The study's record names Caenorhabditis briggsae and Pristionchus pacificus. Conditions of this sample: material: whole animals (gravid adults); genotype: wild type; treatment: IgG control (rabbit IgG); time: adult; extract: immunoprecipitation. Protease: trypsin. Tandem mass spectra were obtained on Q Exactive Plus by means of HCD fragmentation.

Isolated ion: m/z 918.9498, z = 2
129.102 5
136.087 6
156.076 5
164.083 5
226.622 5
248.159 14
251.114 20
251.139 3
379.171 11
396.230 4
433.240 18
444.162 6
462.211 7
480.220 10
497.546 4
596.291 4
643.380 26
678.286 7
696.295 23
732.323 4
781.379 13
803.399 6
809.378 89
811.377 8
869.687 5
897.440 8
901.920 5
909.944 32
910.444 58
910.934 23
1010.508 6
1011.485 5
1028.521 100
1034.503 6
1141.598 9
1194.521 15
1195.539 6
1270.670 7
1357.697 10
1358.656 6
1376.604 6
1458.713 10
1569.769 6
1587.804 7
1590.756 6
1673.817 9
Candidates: {"(+26)-HSQTSEIPQC(cam)PLGQTK": "good, 85%"}
PTMs: an acetaldehyde adduct on the N-terminus and carbamidomethylation on C10 | Calculated mass: 1835.8836 Da | Precursor error: +0.8 ppm | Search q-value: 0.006 | Source protein: Let-2 (WBGene00107315, A0A2A6C679) | Protein positions: 1533-1548 | Organism: Pristionchus pacificus | Precursor neutral mass: 1835.885 Da | Residues whose order the peaks leave open: P8-Q9, P11-L12, G13-Q14, T15-K16
Fragment assignments:
mz,ion
129.102,y(1)-H2O
136.087,a(1)
164.083,b(1)
248.159,y(2)
251.114,b(2)
379.171,b(3)
433.240,y(4)
462.211,b(4)-H2O
480.220,b(4)
643.380,y(6)
678.286,b(6)-H2O
696.295,b(6)
781.379,a(7)
803.399,y(7)
809.378,b(7)
909.944,precursor-H2O(2+)
910.444,precursor-NH3(2+)
1010.508,y(9)-H2O
1011.485,y(9)-NH3
1028.521,y(9)
1034.503,b(9)
1141.598,y(10)
1194.521,b(10)
1270.670,y(11)
1357.697,y(12)
1458.713,y(13)
1569.769,y(14)-NH3
1673.817,y(15)